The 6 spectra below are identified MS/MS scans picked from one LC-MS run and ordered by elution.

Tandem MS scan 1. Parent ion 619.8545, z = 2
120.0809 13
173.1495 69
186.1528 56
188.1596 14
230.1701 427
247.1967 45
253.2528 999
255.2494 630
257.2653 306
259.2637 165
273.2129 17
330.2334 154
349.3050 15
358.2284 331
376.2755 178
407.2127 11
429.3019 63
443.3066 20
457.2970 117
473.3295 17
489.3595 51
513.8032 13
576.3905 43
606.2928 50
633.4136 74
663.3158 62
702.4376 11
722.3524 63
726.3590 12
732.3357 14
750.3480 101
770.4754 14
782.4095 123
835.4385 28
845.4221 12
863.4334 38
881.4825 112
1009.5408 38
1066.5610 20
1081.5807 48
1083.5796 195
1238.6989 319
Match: [+229.1629]-QVC[+45.9877]GSLK[+229.1629] [90%]
Peak annotations:
120.0809 13 unassigned
173.1495 69 unassigned
186.1528 56 unassigned
188.1596 14 unassigned
230.1701 427 cleaved tag
247.1967 45 unassigned
253.2528 999 unassigned
255.2494 630 unassigned
257.2653 306 unassigned
259.2637 165 unassigned
273.2129 17 unassigned
330.2334 154 a1
349.3050 15 unassigned
358.2284 331 b1
376.2755 178 y1
407.2127 11 unassigned
429.3019 63 a2
443.3066 20 unassigned
457.2970 117 b2
473.3295 17 unassigned
489.3595 51 y2
513.8032 13 unassigned
576.3905 43 y3
606.2928 50 b3
633.4136 74 y4
663.3158 62 b4
702.4376 11 unassigned
722.3524 63 a5
726.3590 12 unassigned
732.3357 14 b5-H2O
750.3480 101 b5
770.4754 14 unassigned
782.4095 123 y5
835.4385 28 a6
845.4221 12 b6-H2O
863.4334 38 b6
881.4825 112 y6
1009.5408 38 unassigned
1066.5610 20 unassigned
1081.5807 48 unassigned
1083.5796 195 unassigned
1238.6989 319 precursor

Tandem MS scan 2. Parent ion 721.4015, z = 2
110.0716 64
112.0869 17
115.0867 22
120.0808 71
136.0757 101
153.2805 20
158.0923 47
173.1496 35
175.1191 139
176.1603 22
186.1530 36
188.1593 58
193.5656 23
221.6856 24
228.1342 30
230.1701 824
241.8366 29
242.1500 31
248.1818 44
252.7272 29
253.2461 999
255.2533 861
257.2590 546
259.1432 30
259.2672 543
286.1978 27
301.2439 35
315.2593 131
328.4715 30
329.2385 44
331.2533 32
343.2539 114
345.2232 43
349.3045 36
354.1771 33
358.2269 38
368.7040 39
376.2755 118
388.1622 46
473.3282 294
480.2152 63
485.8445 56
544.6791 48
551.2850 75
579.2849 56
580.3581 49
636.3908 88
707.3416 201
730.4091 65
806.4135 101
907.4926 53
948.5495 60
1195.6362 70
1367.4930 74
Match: [+229.1629]-C[+45.9877]TVQVYPK[+229.1629] [90%]
From protein: L-ascorbate oxidase (KIW84_057336, A0A9D4X0S1)
Peak annotations:
110.0716 64 unassigned
112.0869 17 unassigned
115.0867 22 unassigned
120.0808 71 unassigned
136.0757 101 imm. Y
153.2805 20 unassigned
158.0923 47 unassigned
173.1496 35 unassigned
175.1191 139 unassigned
176.1603 22 unassigned
186.1530 36 unassigned
188.1593 58 unassigned
193.5656 23 unassigned
221.6856 24 unassigned
228.1342 30 unassigned
230.1701 824 cleaved tag
241.8366 29 unassigned
242.1500 31 unassigned
248.1818 44 unassigned
252.7272 29 unassigned
253.2461 999 unassigned
255.2533 861 unassigned
257.2590 546 unassigned
259.1432 30 unassigned
259.2672 543 unassigned
286.1978 27 unassigned
301.2439 35 unassigned
315.2593 131 unassigned
328.4715 30 unassigned
329.2385 44 unassigned
331.2533 32 unassigned
343.2539 114 unassigned
345.2232 43 unassigned
349.3045 36 unassigned
354.1771 33 unassigned
358.2269 38 unassigned
368.7040 39 unassigned
376.2755 118 y1
388.1622 46 unassigned
473.3282 294 y2
480.2152 63 b2
485.8445 56 unassigned
544.6791 48 unassigned
551.2850 75 a3
579.2849 56 b3
580.3581 49 unassigned
636.3908 88 y3
707.3416 201 b4
730.4091 65 unassigned
806.4135 101 b5
907.4926 53 unassigned
948.5495 60 unassigned
1195.6362 70 unassigned
1367.4930 74 unassigned

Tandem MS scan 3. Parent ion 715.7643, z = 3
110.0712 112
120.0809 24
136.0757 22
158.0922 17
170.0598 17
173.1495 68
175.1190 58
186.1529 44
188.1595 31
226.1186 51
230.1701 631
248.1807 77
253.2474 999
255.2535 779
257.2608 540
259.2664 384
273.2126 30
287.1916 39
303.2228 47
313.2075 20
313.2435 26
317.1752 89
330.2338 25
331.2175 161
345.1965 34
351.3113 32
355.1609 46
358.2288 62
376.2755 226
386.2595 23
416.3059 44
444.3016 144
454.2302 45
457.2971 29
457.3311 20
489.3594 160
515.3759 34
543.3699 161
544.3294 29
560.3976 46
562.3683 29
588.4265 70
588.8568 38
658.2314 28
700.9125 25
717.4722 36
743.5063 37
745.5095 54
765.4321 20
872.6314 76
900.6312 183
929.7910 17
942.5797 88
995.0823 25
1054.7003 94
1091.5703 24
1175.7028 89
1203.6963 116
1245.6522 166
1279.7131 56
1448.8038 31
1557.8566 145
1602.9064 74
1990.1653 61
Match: [+229.1629]-TIVK[+229.1629]PGC[+45.9877]PQEVLK[+229.1629] [90%]
From protein: Pyrophosphate--fructose 6-phosphate 1-phosphotransferase subunit alpha (PFP-ALPHA, A0A9D4WAF6)
Peak annotations:
110.0712 112 unassigned
120.0809 24 unassigned
136.0757 22 unassigned
158.0922 17 unassigned
170.0598 17 unassigned
173.1495 68 unassigned
175.1190 58 unassigned
186.1529 44 unassigned
188.1595 31 unassigned
226.1186 51 unassigned
230.1701 631 cleaved tag
248.1807 77 unassigned
253.2474 999 unassigned
255.2535 779 unassigned
257.2608 540 unassigned
259.2664 384 unassigned
273.2126 30 unassigned
287.1916 39 unassigned
303.2228 47 a1
313.2075 20 unassigned
313.2435 26 unassigned
317.1752 89 unassigned
330.2338 25 unassigned
331.2175 161 b1
345.1965 34 unassigned
351.3113 32 unassigned
355.1609 46 int. PQE
358.2288 62 unassigned
376.2755 226 y1
386.2595 23 unassigned
416.3059 44 a2
444.3016 144 b2
454.2302 45 int. PQEV
457.2971 29 unassigned
457.3311 20 unassigned
489.3594 160 y2
515.3759 34 a3
543.3699 161 b3
544.3294 29 unassigned
560.3976 46 unassigned
562.3683 29 unassigned
588.4265 70 y3
588.8568 38 unassigned
658.2314 28 int. PGC[+45.9877]PQE
700.9125 25 unassigned
717.4722 36 y4
743.5063 37 unassigned
745.5095 54 unassigned
765.4321 20 unassigned
872.6314 76 a4
900.6312 183 b4
929.7910 17 unassigned
942.5797 88 y6
995.0823 25 unassigned
1054.7003 94 b6
1091.5703 24 y7
1175.7028 89 a7
1203.6963 116 b7
1245.6522 166 y9
1279.7131 56 unassigned
1448.8038 31 unassigned
1557.8566 145 b10
1602.9064 74 y10
1990.1653 61 unassigned

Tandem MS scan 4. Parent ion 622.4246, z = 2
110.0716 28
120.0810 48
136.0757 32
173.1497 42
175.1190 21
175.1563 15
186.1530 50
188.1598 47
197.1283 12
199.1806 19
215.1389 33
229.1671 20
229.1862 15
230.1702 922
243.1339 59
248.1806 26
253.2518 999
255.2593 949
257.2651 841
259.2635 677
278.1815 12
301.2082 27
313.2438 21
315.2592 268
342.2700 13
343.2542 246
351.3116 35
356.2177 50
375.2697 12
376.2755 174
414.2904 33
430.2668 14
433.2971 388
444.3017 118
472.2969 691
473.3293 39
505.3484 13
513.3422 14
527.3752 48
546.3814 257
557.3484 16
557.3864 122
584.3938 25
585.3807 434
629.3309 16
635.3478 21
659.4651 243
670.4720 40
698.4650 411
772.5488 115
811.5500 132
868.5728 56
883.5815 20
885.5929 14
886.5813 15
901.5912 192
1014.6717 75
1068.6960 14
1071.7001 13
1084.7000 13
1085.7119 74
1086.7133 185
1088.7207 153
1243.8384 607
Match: (+229.16)-IEILLGK(+229.16) [98%]
Theoretical neutral mass: 1242.8317 Da; Mass error: +2.4 ppm; Stretches of unproven order: none
Peak annotations:
110.0716 28 unassigned
120.0810 48 unassigned
136.0757 32 unassigned
173.1497 42 unassigned
175.1190 21 unassigned
175.1563 15 unassigned
186.1530 50 unassigned
188.1598 47 unassigned
197.1283 12 unassigned
199.1806 19 unassigned
215.1389 33 unassigned
229.1671 20 unassigned
229.1862 15 unassigned
230.1702 922 cleaved tag
243.1339 59 unassigned
248.1806 26 unassigned
253.2518 999 unassigned
255.2593 949 unassigned
257.2651 841 unassigned
259.2635 677 unassigned
278.1815 12 unassigned
301.2082 27 unassigned
313.2438 21 unassigned
315.2592 268 a1
342.2700 13 unassigned
343.2542 246 b1
351.3116 35 unassigned
356.2177 50 int. EIL
375.2697 12 unassigned
376.2755 174 y1
414.2904 33 unassigned
430.2668 14 unassigned
433.2971 388 y2
444.3017 118 a2
472.2969 691 b2
473.3293 39 unassigned
505.3484 13 unassigned
513.3422 14 unassigned
527.3752 48 unassigned
546.3814 257 y3
557.3484 16 unassigned
557.3864 122 a3
584.3938 25 unassigned
585.3807 434 b3
629.3309 16 unassigned
635.3478 21 unassigned
659.4651 243 y4
670.4720 40 a4
698.4650 411 b4
772.5488 115 y5
811.5500 132 b5
868.5728 56 b6
883.5815 20 y6-H2O
885.5929 14 unassigned
886.5813 15 unassigned
901.5912 192 y6
1014.6717 75 unassigned
1068.6960 14 unassigned
1071.7001 13 unassigned
1084.7000 13 unassigned
1085.7119 74 unassigned
1086.7133 185 unassigned
1088.7207 153 unassigned
1243.8384 607 precursor

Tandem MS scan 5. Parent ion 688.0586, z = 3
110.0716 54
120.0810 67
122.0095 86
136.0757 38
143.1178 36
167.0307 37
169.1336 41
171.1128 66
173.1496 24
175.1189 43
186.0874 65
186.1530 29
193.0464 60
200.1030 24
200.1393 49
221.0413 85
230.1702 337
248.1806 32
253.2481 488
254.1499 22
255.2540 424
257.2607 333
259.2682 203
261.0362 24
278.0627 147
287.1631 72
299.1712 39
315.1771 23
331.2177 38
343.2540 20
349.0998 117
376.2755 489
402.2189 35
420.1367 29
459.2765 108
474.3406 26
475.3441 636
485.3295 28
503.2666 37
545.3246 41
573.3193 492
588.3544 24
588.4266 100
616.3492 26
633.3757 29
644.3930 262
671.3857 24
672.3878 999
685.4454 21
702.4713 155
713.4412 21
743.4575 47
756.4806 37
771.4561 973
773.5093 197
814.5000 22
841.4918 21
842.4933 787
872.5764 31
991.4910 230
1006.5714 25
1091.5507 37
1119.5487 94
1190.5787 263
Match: [+229.1629]-TQNVVAC[+45.9877]QAVANIVK[+229.1629] [90%]
From protein: T-complex protein 1 subunit alpha (KIW84_071694, A0A9D4VIY4)
Peak annotations:
110.0716 54 unassigned
120.0810 67 unassigned
122.0095 86 unassigned
136.0757 38 unassigned
143.1178 36 int. VA-CO
167.0307 37 unassigned
169.1336 41 unassigned
171.1128 66 int. VA
173.1496 24 unassigned
175.1189 43 unassigned
186.0874 65 int. AN
186.1530 29 unassigned
193.0464 60 int. AC[+45.9877]-CO
200.1030 24 int. QA
200.1393 49 unassigned
221.0413 85 int. AC[+45.9877]
230.1702 337 cleaved tag
248.1806 32 unassigned
253.2481 488 unassigned
254.1499 22 unassigned
255.2540 424 unassigned
257.2607 333 unassigned
259.2682 203 unassigned
261.0362 24 unassigned
278.0627 147 int. C[+45.9877]Q
287.1631 72 unassigned
299.1712 39 int. QAV
315.1771 23 unassigned
331.2177 38 b1
343.2540 20 unassigned
349.0998 117 int. AC[+45.9877]Q
376.2755 489 y1
402.2189 35 unassigned
420.1367 29 int. AC[+45.9877]QA
459.2765 108 b2
474.3406 26 unassigned
475.3441 636 y2
485.3295 28 unassigned
503.2666 37 unassigned
545.3246 41 a3
573.3193 492 b3
588.3544 24 unassigned
588.4266 100 y3
616.3492 26 unassigned
633.3757 29 unassigned
644.3930 262 a4
671.3857 24 unassigned
672.3878 999 b4
685.4454 21 y4-NH3
702.4713 155 y4
713.4412 21 unassigned
743.4575 47 a5
756.4806 37 y5-NH3
771.4561 973 b5
773.5093 197 y5
814.5000 22 a6
841.4918 21 unassigned
842.4933 787 b6
872.5764 31 y6
991.4910 230 b7
1006.5714 25 unassigned
1091.5507 37 a8
1119.5487 94 b8
1190.5787 263 b9

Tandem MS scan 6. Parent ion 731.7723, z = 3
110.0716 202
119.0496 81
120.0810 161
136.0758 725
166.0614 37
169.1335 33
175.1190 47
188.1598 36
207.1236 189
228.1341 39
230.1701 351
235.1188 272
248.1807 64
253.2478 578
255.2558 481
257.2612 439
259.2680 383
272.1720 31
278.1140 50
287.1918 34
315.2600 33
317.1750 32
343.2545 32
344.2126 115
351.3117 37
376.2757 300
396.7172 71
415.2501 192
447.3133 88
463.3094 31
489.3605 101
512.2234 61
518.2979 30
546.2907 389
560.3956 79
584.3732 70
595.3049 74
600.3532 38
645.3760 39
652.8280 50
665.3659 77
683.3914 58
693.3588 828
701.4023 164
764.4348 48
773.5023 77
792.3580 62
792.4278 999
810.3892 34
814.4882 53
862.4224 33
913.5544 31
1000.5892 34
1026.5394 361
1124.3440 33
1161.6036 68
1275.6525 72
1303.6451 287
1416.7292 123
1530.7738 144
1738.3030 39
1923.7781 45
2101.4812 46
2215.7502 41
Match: (+229.16)-GALETLVSALTPINHAK(+229.16) [90%]
Theoretical neutral mass: 2192.2934 Da; Mass error: +0.7 ppm; From protein: Golgin candidate 6 (KIW84_011357, A0A9D5BEQ3); Stretches of unproven order: A2-E4, A9-N14
Peak annotations:
110.0716 202 imm. H
119.0496 81 unassigned
120.0810 161 unassigned
136.0758 725 unassigned
166.0614 37 unassigned
169.1335 33 unassigned
175.1190 47 unassigned
188.1598 36 unassigned
207.1236 189 unassigned
228.1341 39 unassigned
230.1701 351 cleaved tag
235.1188 272 unassigned
248.1807 64 unassigned
253.2478 578 unassigned
255.2558 481 unassigned
257.2612 439 unassigned
259.2680 383 unassigned
272.1720 31 unassigned
278.1140 50 unassigned
287.1918 34 b1
315.2600 33 unassigned
317.1750 32 unassigned
343.2545 32 unassigned
344.2126 115 unassigned
351.3117 37 unassigned
376.2757 300 y1
396.7172 71 unassigned
415.2501 192 unassigned
447.3133 88 y2
463.3094 31 unassigned
489.3605 101 unassigned
512.2234 61 unassigned
518.2979 30 unassigned
546.2907 389 unassigned
560.3956 79 unassigned
584.3732 70 y3
595.3049 74 unassigned
600.3532 38 b4
645.3760 39 unassigned
652.8280 50 unassigned
665.3659 77 unassigned
683.3914 58 b5-H2O
693.3588 828 unassigned
701.4023 164 b5
764.4348 48 unassigned
773.5023 77 unassigned
792.3580 62 unassigned
792.4278 999 unassigned
810.3892 34 unassigned
814.4882 53 b6
862.4224 33 unassigned
913.5544 31 b7
1000.5892 34 b8
1026.5394 361 unassigned
1124.3440 33 unassigned
1161.6036 68 unassigned
1275.6525 72 unassigned
1303.6451 287 unassigned
1416.7292 123 unassigned
1530.7738 144 unassigned
1738.3030 39 unassigned
1923.7781 45 unassigned
2101.4812 46 unassigned
2215.7502 41 unassigned

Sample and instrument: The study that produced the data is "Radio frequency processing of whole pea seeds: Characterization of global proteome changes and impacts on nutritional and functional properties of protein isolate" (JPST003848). Derived from Lathyrus oleraceus subsp. oleraceus. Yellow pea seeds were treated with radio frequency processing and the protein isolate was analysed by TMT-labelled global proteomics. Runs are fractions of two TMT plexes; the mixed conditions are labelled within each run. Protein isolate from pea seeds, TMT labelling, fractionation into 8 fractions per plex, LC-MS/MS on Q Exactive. Conditions of this sample: material: seed protein isolate. Digest: trypsin. The mass spectrometer used for acquisition was Q Exactive.